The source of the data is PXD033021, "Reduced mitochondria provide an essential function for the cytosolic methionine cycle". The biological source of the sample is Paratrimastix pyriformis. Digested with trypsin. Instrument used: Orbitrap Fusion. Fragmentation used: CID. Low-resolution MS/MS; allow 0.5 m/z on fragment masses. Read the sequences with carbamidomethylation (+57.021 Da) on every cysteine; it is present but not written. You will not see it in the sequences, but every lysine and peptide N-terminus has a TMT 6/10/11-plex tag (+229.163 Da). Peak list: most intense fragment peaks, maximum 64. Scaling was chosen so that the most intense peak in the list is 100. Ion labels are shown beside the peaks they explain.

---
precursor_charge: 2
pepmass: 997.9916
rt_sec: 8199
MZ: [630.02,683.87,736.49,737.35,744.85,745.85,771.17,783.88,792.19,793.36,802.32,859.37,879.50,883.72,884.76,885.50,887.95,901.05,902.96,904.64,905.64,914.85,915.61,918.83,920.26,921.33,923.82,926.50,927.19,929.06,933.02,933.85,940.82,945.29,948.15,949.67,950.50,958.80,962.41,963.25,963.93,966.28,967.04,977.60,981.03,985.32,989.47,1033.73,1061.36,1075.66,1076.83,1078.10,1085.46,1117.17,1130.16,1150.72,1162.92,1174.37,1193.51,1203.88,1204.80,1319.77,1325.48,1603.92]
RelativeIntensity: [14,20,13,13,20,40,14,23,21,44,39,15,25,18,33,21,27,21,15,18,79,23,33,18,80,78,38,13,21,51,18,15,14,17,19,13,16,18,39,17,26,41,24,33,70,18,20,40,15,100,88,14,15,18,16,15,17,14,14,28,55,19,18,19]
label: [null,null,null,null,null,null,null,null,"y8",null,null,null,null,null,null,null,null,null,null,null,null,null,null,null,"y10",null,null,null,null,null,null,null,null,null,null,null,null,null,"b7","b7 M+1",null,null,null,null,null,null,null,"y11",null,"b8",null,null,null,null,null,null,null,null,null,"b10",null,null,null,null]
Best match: LMATNTTLGADNGIGDAM [0.35]